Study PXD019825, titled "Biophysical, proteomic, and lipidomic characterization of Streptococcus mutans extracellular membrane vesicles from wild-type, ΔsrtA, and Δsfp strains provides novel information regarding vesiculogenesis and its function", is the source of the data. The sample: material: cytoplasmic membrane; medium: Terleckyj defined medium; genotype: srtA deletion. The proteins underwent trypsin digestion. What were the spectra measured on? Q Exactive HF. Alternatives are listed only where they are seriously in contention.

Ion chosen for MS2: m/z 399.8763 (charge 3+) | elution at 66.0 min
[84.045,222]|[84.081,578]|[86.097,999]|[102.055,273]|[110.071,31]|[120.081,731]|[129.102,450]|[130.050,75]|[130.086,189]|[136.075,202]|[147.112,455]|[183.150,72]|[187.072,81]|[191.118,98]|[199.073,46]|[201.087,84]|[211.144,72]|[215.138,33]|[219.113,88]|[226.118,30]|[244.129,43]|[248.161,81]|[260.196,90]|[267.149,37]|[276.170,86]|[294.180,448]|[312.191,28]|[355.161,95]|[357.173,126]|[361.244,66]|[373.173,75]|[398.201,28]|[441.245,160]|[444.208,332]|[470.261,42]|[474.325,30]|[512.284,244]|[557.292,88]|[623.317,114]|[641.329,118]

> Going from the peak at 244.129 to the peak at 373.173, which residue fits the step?
The spacing of 129.044 matches glutamate (E), whose residue mass is 129.043.

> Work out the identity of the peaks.
147.11: y1+; 294.18: y2+; 441.25: y3+; 512.28: y4+; 641.33: y5+; 244.13: b2+; 373.17: b3+; 444.21: b4+; 557.29: b5+; 129.10: y1-H2O+; 130.09: y1-NH3+; 276.17: y2-H2O+; 623.32: y5-H2O+; 226.12: b2-H2O+; 355.16: b3-H2O+; 191.12: int AF-CO; 201.09: int EA; 219.11: int AF; 84.05: immonium E-H2O; 84.08: immonium K-NH3; 86.10: immonium L/I; 102.06: immonium E; 120.08: immonium F

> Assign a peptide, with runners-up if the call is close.
DKEALEAFFK
ID confidence: 99%

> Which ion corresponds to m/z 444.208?
m/z 444.208 is assigned as b4+, that is, the first 4 residues (DKEA), charge 1+.

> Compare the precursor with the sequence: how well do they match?
The error is -0.6 ppm, given a calculated m/z of 399.8765.

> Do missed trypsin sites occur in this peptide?
The sequence shows 1: after K2.